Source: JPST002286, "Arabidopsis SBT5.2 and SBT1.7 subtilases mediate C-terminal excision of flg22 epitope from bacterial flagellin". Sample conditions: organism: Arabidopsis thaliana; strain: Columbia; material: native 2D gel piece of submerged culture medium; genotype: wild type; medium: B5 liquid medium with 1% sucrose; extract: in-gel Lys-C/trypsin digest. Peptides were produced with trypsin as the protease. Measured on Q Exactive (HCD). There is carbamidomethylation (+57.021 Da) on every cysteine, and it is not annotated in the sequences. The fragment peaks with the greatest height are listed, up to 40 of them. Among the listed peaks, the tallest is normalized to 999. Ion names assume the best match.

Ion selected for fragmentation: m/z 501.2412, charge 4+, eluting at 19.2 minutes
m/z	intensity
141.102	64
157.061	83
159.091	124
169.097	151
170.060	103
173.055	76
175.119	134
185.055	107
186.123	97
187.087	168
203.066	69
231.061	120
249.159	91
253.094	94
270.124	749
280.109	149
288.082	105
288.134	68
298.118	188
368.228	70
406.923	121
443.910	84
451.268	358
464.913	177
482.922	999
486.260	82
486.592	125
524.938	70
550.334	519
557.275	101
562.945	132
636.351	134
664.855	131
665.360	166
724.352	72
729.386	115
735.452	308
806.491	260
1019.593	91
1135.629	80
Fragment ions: y1 = 175.119, y3 = 451.268, y4 = 550.334, y11^2 = 665.360, y11^3 = 443.910, y13^2 = 729.386, y13^3 = 486.592, y14^3 = 524.938, b2-NH3 = 298.118, Imm-W = 159.091
Candidates, best first:
* QWDDGADHDNVAKVYIR	high
Calculated mass: 2000.9341 Da | Error: +0.8 ppm | Backbone bonds with an ion: 6 of 16 | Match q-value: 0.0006